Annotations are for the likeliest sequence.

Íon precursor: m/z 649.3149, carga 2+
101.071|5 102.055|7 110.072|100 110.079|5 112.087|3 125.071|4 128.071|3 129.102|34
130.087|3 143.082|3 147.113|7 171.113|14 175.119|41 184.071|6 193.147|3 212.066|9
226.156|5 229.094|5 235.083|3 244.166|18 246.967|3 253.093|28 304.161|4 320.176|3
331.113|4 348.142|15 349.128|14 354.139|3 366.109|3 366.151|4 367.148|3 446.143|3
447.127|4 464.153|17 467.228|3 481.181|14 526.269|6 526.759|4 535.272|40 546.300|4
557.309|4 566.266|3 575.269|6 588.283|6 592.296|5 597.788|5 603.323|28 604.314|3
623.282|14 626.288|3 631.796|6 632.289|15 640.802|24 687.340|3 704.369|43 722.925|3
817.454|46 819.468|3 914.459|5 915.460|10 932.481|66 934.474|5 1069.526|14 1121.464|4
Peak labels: 175.12 y1, 304.16 y2, 546.30 y4, 603.32 y5, 704.37 y6, 817.45 y7, 932.48 y8, 1069.53 y9, 535.27 y9++, 592.30 y10++, 229.09 b2, 366.15 b3, 481.18 b4, 687.34 y6-NH3, 914.46 y8-H2O, 915.46 y8-NH3, 526.27 y9-H2O++, 526.76 y9-NH3++, 212.07 b2-NH3, 348.14 b3-H2O, 349.13 b3-NH3, 464.15 b4-NH3, 640.80 precursor-NH3++, 253.09 int. HD, 467.23 int. HDLT, 102.06 immonium E, 110.07 immonium H, 112.09 immonium R-NH3
Putative peptide: NNHDLTGNKER
Match confidence: 0.99
Could also be: -
Modified residues: none
Elemental formula: C51H84N20O20
Calculated mass: 1296.6171 Da
Error: -1.4 ppm
Share of listed intensity explained: 72%
Bonds covered: 9 of 10
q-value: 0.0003
Residues whose order the peaks leave open: N8-K9

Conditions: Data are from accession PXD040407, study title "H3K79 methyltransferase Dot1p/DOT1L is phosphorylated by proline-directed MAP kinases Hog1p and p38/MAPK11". The sample under study is from Saccharomyces cerevisiae. Experimental condition: material: purified Dot1p protein (gel band). The digestion used trypsin. Acquisition instrument: Q Exactive HF.